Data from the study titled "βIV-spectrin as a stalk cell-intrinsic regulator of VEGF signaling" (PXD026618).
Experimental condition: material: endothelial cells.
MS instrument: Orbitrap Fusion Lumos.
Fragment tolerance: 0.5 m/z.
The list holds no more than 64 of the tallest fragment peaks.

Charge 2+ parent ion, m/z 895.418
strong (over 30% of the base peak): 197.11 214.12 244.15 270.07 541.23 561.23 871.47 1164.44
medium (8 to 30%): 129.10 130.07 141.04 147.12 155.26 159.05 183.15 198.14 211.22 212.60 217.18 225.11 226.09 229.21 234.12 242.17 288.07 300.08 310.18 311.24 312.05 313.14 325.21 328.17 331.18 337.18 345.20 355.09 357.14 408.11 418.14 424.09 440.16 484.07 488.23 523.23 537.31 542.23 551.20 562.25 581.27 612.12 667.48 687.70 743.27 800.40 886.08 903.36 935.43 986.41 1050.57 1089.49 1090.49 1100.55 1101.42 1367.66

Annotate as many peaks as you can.
- y1-H2O, 129.10
- b2-H2O, 141.04
- y1, 147.12
- b2, 159.05
- y2-H2O, 226.09
- y2, 244.15
- b3-H2O, 270.07
- b3, 288.07
- y3, 331.18
- y4, 418.14
- y9, 935.43
- y10, 1050.57
- y11, 1164.44

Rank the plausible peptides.
ASEAGPLNDAGM[+15.9949]ELSSPK, high, 99%

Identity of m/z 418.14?
For m/z 418.14, the assignment is y4: the last 4 residues (SSPK), charge 1+.

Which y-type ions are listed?
y1, y2, y3, y4, y9, y10 and y11.